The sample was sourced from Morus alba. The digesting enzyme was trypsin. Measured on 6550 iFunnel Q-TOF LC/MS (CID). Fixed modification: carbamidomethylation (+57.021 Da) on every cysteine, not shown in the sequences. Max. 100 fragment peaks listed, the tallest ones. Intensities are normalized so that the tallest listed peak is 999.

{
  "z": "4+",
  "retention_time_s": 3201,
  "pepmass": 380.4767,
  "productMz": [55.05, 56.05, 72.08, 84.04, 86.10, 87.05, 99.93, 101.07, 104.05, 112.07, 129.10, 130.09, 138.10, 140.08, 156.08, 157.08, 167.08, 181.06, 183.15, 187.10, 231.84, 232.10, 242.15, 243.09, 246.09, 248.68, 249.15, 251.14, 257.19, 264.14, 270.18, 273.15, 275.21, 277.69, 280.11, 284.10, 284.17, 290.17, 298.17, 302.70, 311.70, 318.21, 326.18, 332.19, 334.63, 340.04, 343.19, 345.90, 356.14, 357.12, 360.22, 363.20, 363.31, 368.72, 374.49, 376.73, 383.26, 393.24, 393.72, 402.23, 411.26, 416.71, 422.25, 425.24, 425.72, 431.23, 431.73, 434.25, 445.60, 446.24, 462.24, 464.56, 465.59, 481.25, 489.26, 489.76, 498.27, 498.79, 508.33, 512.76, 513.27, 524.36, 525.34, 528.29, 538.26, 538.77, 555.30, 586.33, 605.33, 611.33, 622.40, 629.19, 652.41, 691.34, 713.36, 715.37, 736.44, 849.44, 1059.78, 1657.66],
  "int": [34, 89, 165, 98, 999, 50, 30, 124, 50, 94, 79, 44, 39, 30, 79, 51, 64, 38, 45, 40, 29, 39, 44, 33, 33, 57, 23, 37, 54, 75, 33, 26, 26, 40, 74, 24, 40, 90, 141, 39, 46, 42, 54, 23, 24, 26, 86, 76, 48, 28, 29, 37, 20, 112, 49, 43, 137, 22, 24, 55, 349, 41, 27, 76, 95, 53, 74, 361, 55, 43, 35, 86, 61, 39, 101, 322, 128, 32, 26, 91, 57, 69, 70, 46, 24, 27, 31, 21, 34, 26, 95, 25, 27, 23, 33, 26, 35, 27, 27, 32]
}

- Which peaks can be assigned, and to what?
  84.04 [imm. Q-NH3], 86.10 [imm. L/I], 87.05 [imm. N], 101.07 [imm. Q], 104.05 [imm. M], 129.10 [y1-H2O], 130.09 [y1-NH3], 138.10 [y3(3+)], 167.08 [b2-H2O], 242.15 [int(LQ)], 246.09 [int(MN)], 270.18 [a3], 275.21 [y2], 298.17 [b3], 311.70 [y5(2+)], 360.22 [y6-NH3(2+)], 368.72 [y6(2+)], 383.26 [a4], 411.26 [b4], 434.25 [y7(2+)], 445.60 [y11(3+)], 489.76 [y8-NH3(2+)], 498.27 [y8(2+)], 525.34 [y4], 622.40 [y5], 652.41 [b6], 736.44 [y6]

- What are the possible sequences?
  SPLLLQMNPIHKK, probability 0.99

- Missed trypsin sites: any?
  Missed cleavages: 1; C-terminal to K12.

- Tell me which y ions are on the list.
  y2, y3, y4, y5, y6, y7, y8 and y11.